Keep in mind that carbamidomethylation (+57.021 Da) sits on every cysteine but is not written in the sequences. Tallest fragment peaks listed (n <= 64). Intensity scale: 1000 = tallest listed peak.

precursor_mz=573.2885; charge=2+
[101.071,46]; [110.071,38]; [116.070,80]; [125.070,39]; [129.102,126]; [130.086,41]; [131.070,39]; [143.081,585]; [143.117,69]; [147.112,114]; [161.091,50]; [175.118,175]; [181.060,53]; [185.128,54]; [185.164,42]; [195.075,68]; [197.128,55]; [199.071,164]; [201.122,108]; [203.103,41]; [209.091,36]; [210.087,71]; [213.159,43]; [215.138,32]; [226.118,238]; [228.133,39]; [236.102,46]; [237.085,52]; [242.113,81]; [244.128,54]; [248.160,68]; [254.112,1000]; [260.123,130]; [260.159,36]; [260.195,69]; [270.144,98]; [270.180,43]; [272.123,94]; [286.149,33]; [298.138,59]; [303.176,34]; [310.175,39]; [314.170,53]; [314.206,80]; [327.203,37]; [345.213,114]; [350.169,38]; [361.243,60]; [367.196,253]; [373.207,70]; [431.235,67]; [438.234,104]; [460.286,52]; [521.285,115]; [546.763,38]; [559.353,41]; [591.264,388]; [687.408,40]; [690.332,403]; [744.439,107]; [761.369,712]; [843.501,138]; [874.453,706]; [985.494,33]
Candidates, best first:
#1 [+42.0106]-TQLAVCQQR, very high
Mods: acetylation on the N-terminus
Precursor error: -3.0 ppm
Source protein: Peptidyl-prolyl cis-trans isomerase FKBP4 (FKBP4, Q02790)
Position in protein: 391-399
Protein's organism: Homo sapiens
Order not fixed by the main ion series: T1-Q2
Identified fragments:
* 101.07 = Q immonium
* 116.07 = a1
* 175.12 = y1
* 185.13 = internal LA
* 244.13 = a2
* 254.11 = b2-H2O
* 272.12 = b2
* 286.15 = y2-NH3
* 303.18 = y2
* 367.20 = b3-H2O
* 431.24 = y3
* 438.23 = b4-H2O
* 591.26 = y4
* 690.33 = y5
* 761.37 = y6
* 874.45 = y7

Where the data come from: This one is from Homo sapiens. Experimental condition: run type: fraction series; strain: MHCC97H; material: cells; health: hepatocellular carcinoma; method: Q Exactive, data-dependent LC-MS/MS. MS/MS fragmentation: HCD.